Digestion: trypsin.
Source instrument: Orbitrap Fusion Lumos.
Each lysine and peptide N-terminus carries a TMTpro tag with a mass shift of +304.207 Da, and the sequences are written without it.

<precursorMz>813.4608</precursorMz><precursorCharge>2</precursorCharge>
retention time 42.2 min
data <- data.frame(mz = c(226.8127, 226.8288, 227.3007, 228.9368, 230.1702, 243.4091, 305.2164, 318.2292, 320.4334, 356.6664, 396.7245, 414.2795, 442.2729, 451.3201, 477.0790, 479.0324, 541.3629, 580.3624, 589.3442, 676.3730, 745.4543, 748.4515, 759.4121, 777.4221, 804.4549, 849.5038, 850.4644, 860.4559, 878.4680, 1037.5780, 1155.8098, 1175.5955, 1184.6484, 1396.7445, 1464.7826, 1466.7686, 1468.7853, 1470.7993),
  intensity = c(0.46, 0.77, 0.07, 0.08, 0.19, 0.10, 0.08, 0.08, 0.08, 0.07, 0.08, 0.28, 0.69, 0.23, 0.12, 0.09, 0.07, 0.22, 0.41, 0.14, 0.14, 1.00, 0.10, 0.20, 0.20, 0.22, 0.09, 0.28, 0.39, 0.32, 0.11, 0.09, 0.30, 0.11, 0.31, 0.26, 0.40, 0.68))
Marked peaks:
y1 +K	451.3201
y2 +E	580.3624
y4 +PA	748.4515
y5 +T	849.5038
y7 +ST	1037.5780
y8 +F	1184.6484
b1 +H	442.2729
b2 +F	589.3442
b3 +S	676.3730
b4 +T	777.4221
b5 +T	878.4680
b8 +PAE	1175.5955
b4-H2O	759.4121
b5-H2O	860.4559
a1	414.2795
parent-H2O 2+	804.4549
whole tag	305.2164
Shortlist: {"HFSTTPAEK": "very high, 99%"}
Mods: only the fixed ones; Formula: C61[13C]14H118N14[15N]4O21; Calculated monoisotopic mass: 1624.9070 Da; Precursor error: +0.0 ppm; Matched intensity: 54%; Cleavages seen: 7 of 8